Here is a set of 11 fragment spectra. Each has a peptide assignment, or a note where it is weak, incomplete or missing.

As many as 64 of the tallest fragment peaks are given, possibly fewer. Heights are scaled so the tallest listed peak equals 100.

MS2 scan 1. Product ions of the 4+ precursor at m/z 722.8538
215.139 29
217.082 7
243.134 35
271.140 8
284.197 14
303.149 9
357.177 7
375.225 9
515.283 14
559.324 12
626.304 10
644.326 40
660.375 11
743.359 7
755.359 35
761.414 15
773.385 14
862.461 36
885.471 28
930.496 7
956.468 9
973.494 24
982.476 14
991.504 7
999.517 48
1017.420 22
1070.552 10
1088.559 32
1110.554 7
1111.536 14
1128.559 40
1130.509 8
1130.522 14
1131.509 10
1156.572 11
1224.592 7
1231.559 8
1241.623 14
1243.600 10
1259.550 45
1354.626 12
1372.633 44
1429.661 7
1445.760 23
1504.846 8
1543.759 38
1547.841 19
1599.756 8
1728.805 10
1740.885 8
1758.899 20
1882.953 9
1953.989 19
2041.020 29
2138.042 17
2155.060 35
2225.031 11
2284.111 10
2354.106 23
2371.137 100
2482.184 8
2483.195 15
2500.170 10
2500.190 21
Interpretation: AVIESENSAERDQLLENLQEGM[Carbamidomethyl]EVK 0.20; AVIESENSAERDQLLENLQE[Carbamidomethyl]GMEVK 0.05; AVIESENSAERDQLLE[Carbamidomethyl]NLQEGMEVK 0.05
The fragments leave the site open.
Fragment ions for the leading candidate:
284.197: b(3)
375.225: y(3)
743.359: b(7)
1429.661: b(13)
2041.020: y(17)-H2O
2371.137: y(20)-H2O

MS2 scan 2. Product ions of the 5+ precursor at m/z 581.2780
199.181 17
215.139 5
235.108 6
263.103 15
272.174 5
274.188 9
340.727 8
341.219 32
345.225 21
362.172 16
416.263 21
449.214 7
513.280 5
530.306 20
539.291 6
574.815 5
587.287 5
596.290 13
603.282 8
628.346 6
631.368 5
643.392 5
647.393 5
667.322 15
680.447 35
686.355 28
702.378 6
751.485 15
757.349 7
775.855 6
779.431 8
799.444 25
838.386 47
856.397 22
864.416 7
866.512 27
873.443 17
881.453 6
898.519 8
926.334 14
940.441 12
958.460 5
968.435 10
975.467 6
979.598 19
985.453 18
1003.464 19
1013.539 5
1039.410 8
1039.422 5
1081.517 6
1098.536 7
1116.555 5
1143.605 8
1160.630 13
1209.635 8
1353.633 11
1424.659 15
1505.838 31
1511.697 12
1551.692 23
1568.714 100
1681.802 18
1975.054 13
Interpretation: not identified

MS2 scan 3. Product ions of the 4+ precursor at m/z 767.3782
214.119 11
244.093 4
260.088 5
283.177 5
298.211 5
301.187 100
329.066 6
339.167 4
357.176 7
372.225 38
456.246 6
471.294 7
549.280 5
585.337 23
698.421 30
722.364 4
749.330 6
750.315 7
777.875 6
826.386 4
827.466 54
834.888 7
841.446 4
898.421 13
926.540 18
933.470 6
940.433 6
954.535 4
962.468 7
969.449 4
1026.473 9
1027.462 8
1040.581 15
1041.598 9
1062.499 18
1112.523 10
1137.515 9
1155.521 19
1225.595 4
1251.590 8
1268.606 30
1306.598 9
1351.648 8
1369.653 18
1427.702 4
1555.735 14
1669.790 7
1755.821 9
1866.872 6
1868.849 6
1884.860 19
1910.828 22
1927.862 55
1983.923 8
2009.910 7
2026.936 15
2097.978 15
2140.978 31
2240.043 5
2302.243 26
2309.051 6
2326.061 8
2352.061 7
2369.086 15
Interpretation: KNHK[Carbamyl]EEMSQLTGQNSGDVNVEINVAPGK 0.85
Modifications: carbamylation on K4; Species: Homo sapiens
Fragment ions:
214.119: int VN
260.088: int SGD
283.177: y(3)-H2O
301.187: y(3)
339.167: int EIN-H2O
357.176: int EIN
372.225: y(4)
456.246: int NVEI
471.294: y(5)
585.337: y(6)
698.421: y(7)
777.875: b(13)++
826.386: b(14)-NH3++
827.466: y(8)
834.888: b(14)++
926.540: y(9)
940.433: b(7)
1027.462: b(8)
1040.581: y(10)
1137.515: b(9)-H2O
1155.521: b(9)
1251.590: b(10)-NH3
1268.606: b(10)
1351.648: b(11)-H2O
1369.653: b(11)
1755.821: b(15)
1910.828: b(17)-NH3
1927.862: b(17)
2009.910: b(18)-NH3
2026.936: b(18)
2140.978: b(19)
2240.043: b(20)
2352.061: b(21)-NH3
2369.086: b(21)

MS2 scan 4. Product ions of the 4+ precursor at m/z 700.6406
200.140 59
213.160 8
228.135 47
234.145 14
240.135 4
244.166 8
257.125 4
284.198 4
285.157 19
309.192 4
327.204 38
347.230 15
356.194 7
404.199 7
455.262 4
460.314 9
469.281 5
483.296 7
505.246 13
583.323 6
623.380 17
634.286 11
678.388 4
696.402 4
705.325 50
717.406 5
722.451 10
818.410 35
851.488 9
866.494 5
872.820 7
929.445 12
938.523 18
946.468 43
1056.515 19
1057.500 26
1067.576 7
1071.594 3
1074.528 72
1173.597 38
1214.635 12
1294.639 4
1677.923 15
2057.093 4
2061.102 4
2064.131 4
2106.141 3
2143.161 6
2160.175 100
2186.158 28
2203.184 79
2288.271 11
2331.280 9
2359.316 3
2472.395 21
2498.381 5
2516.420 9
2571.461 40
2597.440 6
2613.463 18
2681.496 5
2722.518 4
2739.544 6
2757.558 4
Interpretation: GQVLAK[Carbamyl]PGSIKPHTKFESEVYILSK 0.65; GQVLAKPGSIK[Carbamyl]PHTKFESEVYILSK 0.10; GQVLAKPGSIKPHTK[Carbamyl]FESEVYILSK 0.05
The fragments leave the site open.
Fragment ions for the leading candidate:
234.145: y(2)
284.198: int VLA
285.157: b(3)
347.230: y(3)
460.314: y(4)
469.281: b(5)
483.296: int PGSIK
623.380: y(5)
722.451: y(6)
851.488: y(7)
938.523: y(8)
1067.576: y(9)
1071.594: y(19)-H2O++
1214.635: y(10)
2061.102: b(19)-NH3
2143.161: y(19)-NH3
2160.175: y(19)
2331.280: y(20)
2498.381: y(22)-NH3
2597.440: y(23)-NH3

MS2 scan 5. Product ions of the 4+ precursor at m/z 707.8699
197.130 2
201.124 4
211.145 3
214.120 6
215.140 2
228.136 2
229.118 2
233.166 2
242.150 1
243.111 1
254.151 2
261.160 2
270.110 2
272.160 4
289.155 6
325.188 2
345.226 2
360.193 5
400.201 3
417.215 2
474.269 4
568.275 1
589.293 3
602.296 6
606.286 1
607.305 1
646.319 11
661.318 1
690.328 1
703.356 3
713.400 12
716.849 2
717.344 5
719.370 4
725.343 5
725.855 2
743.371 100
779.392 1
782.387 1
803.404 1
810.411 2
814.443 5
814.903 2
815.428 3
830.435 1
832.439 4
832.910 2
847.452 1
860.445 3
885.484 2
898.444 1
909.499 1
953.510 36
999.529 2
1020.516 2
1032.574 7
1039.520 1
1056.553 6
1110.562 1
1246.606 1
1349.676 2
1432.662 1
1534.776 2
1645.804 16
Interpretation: NVWTNEKYDK[Carbamyl]AGITVLPIPGDELGR 0.20; NVWTNEK[Carbamyl]YDKAGITVLPIPGDELGR 0.15
The fragments leave the site open.
Fragment ions for the leading candidate:
197.130: int IT-H2O
201.124: int TV
211.145: int LP
214.120: b(2)
215.140: int IT
242.150: int AGI
254.151: int GIT-H2O
270.110: int PGD
272.160: int GIT
345.226: y(3)
400.201: b(3)
474.269: y(4)
589.293: y(5)
646.319: y(6)
661.318: b(10)++
725.343: b(12)++
743.371: y(7)
953.510: y(9)
1432.662: b(12)-NH3
1645.804: b(14)-H2O

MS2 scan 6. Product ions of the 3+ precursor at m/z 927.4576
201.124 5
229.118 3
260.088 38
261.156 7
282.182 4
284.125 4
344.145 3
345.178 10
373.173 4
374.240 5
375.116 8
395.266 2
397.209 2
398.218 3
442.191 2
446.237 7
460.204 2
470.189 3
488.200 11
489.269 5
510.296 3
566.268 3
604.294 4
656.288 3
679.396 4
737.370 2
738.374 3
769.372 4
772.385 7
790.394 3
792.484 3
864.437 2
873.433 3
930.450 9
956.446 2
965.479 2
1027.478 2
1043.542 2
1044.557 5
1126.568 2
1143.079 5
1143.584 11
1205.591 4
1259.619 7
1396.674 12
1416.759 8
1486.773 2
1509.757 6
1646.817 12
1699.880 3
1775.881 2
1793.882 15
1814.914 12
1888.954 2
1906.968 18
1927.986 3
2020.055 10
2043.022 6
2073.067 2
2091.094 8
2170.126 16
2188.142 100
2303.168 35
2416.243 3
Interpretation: SGDIDPAIIFHLHDTLGM[Carbamidomethyl]SVDDINK 0.45; SGDIDPAIIFH[Carbamidomethyl]LHDTLGMSVDDINK 0.15; SGDIDPAIIFHLH[Carbamidomethyl]DTLGMSVDDINK 0.10
The fragments leave the site open.
Fragment ions for the leading candidate:
260.088: b(3)
261.156: y(2)
282.182: int PAI
284.125: int DPA
344.145: int DID
345.178: a(4)
373.173: b(4)
374.240: y(3)
395.266: int PAII
397.209: int IDPA
398.218: int IFH
460.204: a(5)
470.189: b(5)-H2O
488.200: b(5)
489.269: y(4)
566.268: y(10)-NH3++
604.294: y(5)
656.288: b(7)
679.396: int PAIIFH
769.372: b(8)
772.385: y(7)-H2O
790.394: y(7)

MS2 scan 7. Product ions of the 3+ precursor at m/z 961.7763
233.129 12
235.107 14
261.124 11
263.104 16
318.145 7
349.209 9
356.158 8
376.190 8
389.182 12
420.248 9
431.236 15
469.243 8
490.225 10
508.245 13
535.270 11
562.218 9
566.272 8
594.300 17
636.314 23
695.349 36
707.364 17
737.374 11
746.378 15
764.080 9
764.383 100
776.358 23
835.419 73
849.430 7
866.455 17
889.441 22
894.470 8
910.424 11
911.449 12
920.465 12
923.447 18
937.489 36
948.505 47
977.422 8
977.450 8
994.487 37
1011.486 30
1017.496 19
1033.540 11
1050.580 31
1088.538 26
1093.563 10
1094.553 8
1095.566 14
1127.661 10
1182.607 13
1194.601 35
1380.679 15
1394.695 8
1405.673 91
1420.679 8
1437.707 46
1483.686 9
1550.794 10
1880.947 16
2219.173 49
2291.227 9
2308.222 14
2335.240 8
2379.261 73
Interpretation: DFIQKN[Deamidated]YTPYEGDESFLAGATDATTK 0.75
Fragment ions:
235.107: a(2)
263.104: b(2)
349.209: y(3)
376.190: b(3)
420.248: y(4)
508.245: int KN[Deamidated]YT
535.270: y(5)
562.218: int PYEGD
636.314: y(6)
707.364: y(7)
746.378: y(8)-H2O
764.383: y(8)
835.419: y(9)
910.424: b(7)
948.505: y(10)
1011.486: b(8)
1095.566: y(11)
1182.607: y(12)
1483.686: y(15)

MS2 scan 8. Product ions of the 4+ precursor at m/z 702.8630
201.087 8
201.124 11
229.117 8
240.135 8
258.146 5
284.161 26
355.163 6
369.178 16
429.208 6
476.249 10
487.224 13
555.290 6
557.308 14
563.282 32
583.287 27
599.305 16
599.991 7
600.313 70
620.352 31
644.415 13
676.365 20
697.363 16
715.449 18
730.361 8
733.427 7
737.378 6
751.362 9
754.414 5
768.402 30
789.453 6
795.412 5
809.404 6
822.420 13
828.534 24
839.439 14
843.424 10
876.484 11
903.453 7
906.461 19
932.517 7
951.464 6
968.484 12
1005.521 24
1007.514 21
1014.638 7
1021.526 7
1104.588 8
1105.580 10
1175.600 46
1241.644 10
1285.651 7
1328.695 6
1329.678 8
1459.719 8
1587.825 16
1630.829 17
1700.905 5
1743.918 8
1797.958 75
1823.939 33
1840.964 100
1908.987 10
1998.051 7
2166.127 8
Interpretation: [Carbamyl]-KNSNLPAAEPLKM[Oxidation]NHVESLLSSNQK 0.45; K[Carbamyl]NSNLPAAEPLKM[Oxidation]NHVESLLSSNQK 0.45
The fragments leave the site open.
Fragment ions for the leading candidate:
201.087: int AE
201.124: int SL
229.117: int VE
240.135: int PAA
258.146: y(2)-NH3
369.178: int PAAE
429.208: int NSNL
476.249: y(4)
487.224: b(4)
563.282: y(5)
583.287: b(5)-NH3
600.313: b(5)
676.365: y(6)
697.363: b(6)
737.378: int PLKM[Oxidation]NH
768.402: b(7)
789.453: y(7)
822.420: b(8)-NH3
839.439: b(8)
876.484: y(8)
951.464: b(9)-NH3
968.484: b(9)
1005.521: y(9)
1104.588: y(10)
1241.644: y(11)
1630.829: y(14)
1743.918: y(15)
1823.939: y(16)-NH3
1840.964: y(16)

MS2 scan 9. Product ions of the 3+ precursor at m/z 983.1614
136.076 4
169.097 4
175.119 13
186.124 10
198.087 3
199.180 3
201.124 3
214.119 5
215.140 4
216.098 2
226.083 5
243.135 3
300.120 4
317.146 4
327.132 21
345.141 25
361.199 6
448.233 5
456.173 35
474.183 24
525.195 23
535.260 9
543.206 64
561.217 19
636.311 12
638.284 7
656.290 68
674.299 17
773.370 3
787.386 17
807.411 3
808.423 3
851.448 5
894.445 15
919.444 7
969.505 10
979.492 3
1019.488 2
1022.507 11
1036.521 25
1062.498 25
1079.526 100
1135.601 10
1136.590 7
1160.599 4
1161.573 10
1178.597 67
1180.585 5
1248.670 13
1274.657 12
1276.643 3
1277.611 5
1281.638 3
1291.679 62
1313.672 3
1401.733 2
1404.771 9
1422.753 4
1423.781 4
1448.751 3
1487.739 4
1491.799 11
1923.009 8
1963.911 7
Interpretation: no confident match

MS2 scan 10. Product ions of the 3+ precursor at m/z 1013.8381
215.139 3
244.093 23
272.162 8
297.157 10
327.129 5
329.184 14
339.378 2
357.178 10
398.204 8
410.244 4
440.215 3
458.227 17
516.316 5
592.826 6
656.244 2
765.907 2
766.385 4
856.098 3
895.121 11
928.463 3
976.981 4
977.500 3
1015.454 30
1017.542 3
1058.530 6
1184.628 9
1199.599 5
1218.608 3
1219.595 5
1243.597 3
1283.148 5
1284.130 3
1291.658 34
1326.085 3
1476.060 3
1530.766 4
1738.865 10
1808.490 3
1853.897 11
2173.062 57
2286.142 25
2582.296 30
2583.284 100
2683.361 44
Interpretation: DAGITPAQIGYVN[Deamidated]AHGTSTPAGDKAEAQAVK 0.85
Modifications: deamidation on N13
Fragment ions:
215.139: int IT
244.093: b(3)
272.162: int GIT
297.157: int PAQ
329.184: a(4)
357.178: b(4)
398.204: int TPAQ
410.244: int PAQI
440.215: b(5)-H2O
458.227: b(5)
516.316: y(5)
592.826: y(12)++
928.463: b(19)++
976.981: b(20)++
1058.530: y(21)++
1184.628: y(12)
1283.148: y(26)-NH3++
1291.658: y(26)++
1530.766: y(16)
1738.865: y(18)
1853.897: y(19)
2173.062: y(22)
2286.142: y(23)
2582.296: y(26)
2683.361: y(27)

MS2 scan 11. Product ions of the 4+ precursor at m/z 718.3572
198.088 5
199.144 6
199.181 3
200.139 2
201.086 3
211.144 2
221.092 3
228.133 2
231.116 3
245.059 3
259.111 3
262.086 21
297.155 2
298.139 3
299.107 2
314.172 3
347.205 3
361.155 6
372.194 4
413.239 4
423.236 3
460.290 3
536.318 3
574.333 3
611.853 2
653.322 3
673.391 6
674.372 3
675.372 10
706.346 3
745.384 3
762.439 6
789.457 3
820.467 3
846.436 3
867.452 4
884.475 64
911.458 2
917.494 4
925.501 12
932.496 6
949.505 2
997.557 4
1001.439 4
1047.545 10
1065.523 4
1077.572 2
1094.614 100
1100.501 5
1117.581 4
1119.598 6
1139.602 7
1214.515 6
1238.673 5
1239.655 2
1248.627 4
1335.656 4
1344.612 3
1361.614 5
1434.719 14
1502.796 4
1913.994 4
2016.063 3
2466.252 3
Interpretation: none found

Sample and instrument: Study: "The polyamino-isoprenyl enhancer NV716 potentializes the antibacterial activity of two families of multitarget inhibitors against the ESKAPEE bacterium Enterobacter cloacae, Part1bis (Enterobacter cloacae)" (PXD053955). The analysed material came from Enterobacter cloacae. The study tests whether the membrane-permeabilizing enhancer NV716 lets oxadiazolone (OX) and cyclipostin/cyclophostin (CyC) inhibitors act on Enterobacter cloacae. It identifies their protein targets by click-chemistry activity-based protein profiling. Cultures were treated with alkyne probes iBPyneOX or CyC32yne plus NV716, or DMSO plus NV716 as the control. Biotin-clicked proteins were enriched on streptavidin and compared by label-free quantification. Cleaved with trypsin. Acquisition instrument: Q Exactive Plus. These are deconvoluted peaks, so an ion of higher charge, the precursor included, can appear at its 1+ m/z.